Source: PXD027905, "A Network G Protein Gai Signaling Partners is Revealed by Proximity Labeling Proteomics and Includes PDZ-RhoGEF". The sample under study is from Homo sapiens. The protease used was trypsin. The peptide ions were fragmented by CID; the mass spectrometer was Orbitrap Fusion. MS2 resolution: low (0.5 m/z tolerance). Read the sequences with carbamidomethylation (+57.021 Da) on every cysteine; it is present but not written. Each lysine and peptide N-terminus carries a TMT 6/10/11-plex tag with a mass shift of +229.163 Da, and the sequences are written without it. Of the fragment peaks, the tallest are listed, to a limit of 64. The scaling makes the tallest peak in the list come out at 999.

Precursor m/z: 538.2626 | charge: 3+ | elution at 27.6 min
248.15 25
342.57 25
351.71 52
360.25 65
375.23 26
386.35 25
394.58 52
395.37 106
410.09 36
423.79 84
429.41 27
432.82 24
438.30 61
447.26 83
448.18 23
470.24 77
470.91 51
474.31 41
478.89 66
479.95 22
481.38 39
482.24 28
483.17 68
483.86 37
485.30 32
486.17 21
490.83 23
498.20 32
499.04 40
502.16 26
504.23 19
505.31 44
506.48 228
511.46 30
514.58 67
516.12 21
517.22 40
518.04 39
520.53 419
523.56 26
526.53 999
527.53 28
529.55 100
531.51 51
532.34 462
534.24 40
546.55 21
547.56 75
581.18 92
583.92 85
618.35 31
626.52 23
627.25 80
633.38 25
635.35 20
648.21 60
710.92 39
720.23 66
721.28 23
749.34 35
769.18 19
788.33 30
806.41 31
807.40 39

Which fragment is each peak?
y3+	360.25
b7-H2O++ or y8-NH3++	395.37
b8-H2O++	423.79
y4+ or y9++	447.26
precursor-H2O+++	532.34
b11++	583.92
y6+	648.21
y7+	749.34
y8+	806.41
b7+	807.40

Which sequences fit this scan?
TSAGSSSGTNSSGQR
Estimated confidence: almost certain